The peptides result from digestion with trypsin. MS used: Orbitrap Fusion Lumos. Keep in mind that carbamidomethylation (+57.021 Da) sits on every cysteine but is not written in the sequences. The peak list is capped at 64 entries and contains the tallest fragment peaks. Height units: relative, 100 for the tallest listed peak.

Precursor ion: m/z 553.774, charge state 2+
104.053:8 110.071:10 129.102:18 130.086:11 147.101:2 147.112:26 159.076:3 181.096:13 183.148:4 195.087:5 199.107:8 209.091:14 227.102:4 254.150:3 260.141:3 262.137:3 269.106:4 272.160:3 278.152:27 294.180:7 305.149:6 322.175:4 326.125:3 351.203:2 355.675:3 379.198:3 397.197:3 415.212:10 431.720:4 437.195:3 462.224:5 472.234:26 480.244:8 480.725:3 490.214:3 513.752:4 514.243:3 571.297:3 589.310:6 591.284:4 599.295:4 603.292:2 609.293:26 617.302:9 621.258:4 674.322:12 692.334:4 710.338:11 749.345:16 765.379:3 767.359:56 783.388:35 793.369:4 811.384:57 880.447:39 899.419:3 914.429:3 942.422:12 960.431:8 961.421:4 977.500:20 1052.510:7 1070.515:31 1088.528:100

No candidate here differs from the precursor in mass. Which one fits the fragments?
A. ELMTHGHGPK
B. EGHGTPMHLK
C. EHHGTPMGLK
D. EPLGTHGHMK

Choose D, EPLGTHGHMK.

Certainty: 0.99
Peak assignments:
104.05	imm(M)
110.07	imm(H)
129.10	y1-H2O
130.09	y1-NH3
147.11	y1
159.08	internal-GT
195.09	internal-HG
199.11	a2
209.09	b2-H2O
227.10	b2
254.15	internal-LGT-H2O
260.14	y2-H2O
269.11	internal-HM
272.16	internal-LGT
278.15	y2
305.15	y5(2+)
322.18	b3-H2O
326.13	internal-GHM
355.68	y6(2+)
379.20	b4-H2O
415.21	y3
431.72	y8-H2O(2+)
472.23	y4
480.24	b5-H2O
480.73	b9(2+)
609.29	y5
617.30	b6-H2O
674.32	b7-H2O
692.33	b7
710.34	y6
749.35	y7-H2O
767.36	y7
811.38	b8-H2O
880.45	y8
942.42	b9-H2O
960.43	b9
977.50	y9